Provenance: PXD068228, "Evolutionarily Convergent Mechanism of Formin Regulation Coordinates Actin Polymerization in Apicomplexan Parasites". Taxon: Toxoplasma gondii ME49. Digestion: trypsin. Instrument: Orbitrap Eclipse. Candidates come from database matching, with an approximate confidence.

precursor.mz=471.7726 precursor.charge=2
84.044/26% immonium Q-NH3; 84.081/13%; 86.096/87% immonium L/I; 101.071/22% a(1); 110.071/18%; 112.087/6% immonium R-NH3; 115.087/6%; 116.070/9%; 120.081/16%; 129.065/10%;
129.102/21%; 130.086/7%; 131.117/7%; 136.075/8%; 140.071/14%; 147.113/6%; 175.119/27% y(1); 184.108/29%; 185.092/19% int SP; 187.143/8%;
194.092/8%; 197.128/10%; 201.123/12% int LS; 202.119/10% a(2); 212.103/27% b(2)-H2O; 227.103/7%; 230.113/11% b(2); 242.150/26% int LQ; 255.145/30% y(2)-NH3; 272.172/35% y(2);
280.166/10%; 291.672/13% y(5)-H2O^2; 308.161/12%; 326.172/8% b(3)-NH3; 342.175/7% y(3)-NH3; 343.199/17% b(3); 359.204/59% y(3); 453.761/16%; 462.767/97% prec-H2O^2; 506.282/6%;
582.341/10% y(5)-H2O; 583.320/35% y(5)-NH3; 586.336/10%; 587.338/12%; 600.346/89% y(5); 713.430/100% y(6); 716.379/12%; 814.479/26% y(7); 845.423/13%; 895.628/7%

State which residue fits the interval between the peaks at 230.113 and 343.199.
The match is leucine or isoleucine (L/I): gap 113.086, residue mass 113.084.

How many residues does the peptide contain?
It contains 8 residues.

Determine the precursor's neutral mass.
941.531 Da; that is (m/z − 1.00728) times 2.

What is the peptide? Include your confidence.
QTLQLSPR, firm, 99%

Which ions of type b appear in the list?
b2 and b3.

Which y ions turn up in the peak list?
y1, y2, y3, y5, y6 and y7.

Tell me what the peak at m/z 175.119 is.
The peak at m/z 175.119 is the ion y(1), which here means the last residue (R), charge 1+.